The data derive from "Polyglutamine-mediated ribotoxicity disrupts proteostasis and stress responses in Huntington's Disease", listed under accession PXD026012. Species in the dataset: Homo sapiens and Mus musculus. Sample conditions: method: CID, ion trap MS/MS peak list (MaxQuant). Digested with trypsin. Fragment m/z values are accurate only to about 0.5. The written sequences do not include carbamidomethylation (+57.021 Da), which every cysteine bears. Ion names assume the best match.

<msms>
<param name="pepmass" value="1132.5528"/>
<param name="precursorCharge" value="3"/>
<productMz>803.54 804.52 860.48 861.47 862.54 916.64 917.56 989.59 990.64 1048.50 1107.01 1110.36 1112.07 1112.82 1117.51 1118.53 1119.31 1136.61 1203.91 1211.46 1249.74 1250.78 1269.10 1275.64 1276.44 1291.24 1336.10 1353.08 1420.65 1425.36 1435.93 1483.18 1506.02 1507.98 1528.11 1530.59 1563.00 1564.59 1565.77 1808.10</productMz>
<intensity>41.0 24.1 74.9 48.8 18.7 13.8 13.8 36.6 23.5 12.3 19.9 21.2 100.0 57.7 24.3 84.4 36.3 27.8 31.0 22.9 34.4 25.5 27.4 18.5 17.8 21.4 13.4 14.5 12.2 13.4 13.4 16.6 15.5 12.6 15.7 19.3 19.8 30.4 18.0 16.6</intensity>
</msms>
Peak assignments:
ion	m/z
y7	803.54
y7 isotope	804.52
y8	860.48
y8 isotope	861.47
b17^2	916.64
y9	989.59
y9 isotope	990.64
y10	1136.61
b21^2	1203.91
y22^2	1211.46
y11	1249.74
y11 isotope	1250.78
b22^2	1269.10
y12	1435.93
y27^2	1528.11
b28^2	1563.00
Peptide: [Carbamyl]-ALLDFEDKDGDKVVAGDEWLFEGPGTYIPR (very weak, 15%); else ALLDFEDKDGDK[Carbamyl]VVAGDEWLFEGPGTYIPR (very weak, 10%); else ALLDFEDK[Carbamyl]DGDKVVAGDEWLFEGPGTYIPR (very weak, 5%); else none of these (moderate, 70%)
Measured neutral mass: 3394.637 Da